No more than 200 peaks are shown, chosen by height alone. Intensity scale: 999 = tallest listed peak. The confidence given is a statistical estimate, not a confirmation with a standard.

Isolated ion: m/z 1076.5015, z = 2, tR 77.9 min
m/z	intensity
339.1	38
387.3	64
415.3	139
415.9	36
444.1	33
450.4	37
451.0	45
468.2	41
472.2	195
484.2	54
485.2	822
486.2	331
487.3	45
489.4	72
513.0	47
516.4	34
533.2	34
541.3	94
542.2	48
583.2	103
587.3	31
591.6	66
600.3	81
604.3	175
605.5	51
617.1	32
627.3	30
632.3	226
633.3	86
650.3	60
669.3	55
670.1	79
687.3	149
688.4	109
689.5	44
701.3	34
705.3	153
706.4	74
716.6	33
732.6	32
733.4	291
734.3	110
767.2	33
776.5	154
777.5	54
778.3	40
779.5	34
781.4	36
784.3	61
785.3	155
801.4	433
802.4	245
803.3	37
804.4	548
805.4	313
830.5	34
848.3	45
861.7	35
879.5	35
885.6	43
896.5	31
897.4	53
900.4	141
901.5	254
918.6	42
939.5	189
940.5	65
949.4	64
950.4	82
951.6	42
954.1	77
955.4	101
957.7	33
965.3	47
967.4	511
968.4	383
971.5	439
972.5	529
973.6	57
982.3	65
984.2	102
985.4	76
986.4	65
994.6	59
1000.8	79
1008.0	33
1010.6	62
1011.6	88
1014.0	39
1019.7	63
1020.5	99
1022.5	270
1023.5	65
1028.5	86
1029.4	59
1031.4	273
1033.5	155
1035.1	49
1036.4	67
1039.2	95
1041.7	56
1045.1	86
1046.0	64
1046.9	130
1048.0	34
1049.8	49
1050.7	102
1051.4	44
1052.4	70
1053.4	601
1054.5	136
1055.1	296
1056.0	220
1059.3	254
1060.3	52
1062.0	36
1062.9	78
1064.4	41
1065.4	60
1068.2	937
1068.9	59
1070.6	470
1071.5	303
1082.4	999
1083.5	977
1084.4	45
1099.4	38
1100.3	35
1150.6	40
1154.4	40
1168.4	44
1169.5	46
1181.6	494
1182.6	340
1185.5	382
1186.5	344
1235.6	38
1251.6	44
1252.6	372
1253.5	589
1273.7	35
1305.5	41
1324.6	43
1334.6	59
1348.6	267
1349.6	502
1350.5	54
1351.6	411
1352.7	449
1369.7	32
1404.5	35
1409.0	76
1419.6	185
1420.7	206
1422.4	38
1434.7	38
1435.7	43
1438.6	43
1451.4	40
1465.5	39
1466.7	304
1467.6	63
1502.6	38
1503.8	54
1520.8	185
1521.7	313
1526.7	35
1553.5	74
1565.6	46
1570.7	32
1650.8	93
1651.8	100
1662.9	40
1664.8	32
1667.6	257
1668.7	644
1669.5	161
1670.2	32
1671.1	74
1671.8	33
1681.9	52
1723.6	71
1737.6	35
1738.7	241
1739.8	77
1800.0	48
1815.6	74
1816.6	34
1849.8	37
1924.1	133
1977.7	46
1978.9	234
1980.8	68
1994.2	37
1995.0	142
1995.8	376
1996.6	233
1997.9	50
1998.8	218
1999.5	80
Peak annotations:
485.2  y3
600.3  y4
687.3  y5
801.4  y6
900.4  y7
971.5  y8
1070.6  y9
1185.5  y10
1348.6  y11
1419.6  y12
1520.8  y13
415.3  b2
472.2  b3
632.3  b4
733.4  b5
804.4  b6
967.4  b7
1082.4  b8
1181.6  b9
1252.6  b10
1351.6  b11
1667.6  b14
468.2  y3-17
583.2  y4-17
669.3  y5-18
784.3  y6-17
1502.6  y13-18
949.4  b7-18
950.4  b7-17
1064.4  b8-18
1065.4  b8-17
1235.6  b10-17
1334.6  b11-17
1650.8  b14-17
387.3  a2
604.3  a4
705.3  a5
776.5  a6
939.5  a7
486.2  y3 isotope
633.3  b4 isotope
734.3  b5 isotope
802.4  y6 isotope
805.4  b6 isotope
951.6  b7-17 isotope
968.4  b7 isotope
1071.5  y9 isotope
1182.6  b9 isotope
1186.5  y10 isotope
1420.7  y12 isotope
1651.8  b14-17 isotope
First choice: (+229.16)-GQGC(+57.02)TAYDVAVNSDFYR
Match probability: 99%
Formula: C90[13C]4H139N24[15N]O31S | Theoretical neutral mass: 2150.9894 Da | Error: -0.4 ppm | Share of listed intensity explained: 43% | From protein: PIH1 domain-containing protein 1 (PIH1D1, Q9NWS0) | Location: 114-130 | Precursor neutral mass: 2150.988 Da | Residues the ladder does not order: G1-Q2, F15-R17

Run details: Species: Homo sapiens. Experimental condition: fraction: 18. The digesting enzyme was trypsin. The measurements used Orbitrap Fusion Lumos as the mass spectrometer and CID for fragmentation. Fragments were measured at unit resolution, so match them within 0.5 m/z.